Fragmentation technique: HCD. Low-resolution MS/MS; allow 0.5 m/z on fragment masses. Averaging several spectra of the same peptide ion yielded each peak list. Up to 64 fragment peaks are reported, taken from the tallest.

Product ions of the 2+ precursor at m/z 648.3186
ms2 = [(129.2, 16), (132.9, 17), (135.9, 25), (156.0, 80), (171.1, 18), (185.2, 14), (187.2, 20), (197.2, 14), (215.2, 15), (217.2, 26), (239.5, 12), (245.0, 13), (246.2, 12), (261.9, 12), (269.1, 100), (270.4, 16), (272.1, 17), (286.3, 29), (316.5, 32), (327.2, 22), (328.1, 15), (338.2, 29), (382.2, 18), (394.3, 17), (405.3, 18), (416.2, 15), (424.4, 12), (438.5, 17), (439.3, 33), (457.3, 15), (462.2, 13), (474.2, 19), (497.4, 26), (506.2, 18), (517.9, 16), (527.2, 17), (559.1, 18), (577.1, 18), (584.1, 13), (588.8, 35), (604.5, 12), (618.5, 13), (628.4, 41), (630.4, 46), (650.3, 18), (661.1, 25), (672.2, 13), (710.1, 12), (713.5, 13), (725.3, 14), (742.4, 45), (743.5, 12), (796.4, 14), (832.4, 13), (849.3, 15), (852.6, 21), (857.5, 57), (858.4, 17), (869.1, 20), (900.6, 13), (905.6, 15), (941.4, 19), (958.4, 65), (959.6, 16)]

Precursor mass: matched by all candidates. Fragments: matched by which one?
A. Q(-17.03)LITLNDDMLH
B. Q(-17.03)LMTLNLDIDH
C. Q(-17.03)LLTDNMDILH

The answer is C, Q(-17.03)LLTDNMDILH. Matched b and y ions stand at 7 for A, 2 for B and 10 for C.

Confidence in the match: confident
Peak labels: 156.0: y1, 197.2: a2, 269.1: y2, 338.2: b3, 382.2: y3, 439.3: b4, 497.4: y4, 628.4: y5, 650.3: b6-H2O, 742.4: y6, 743.5: y6 isotope, 857.5: y7, 858.4: y7 isotope, 941.4: y8-NH3, 958.4: y8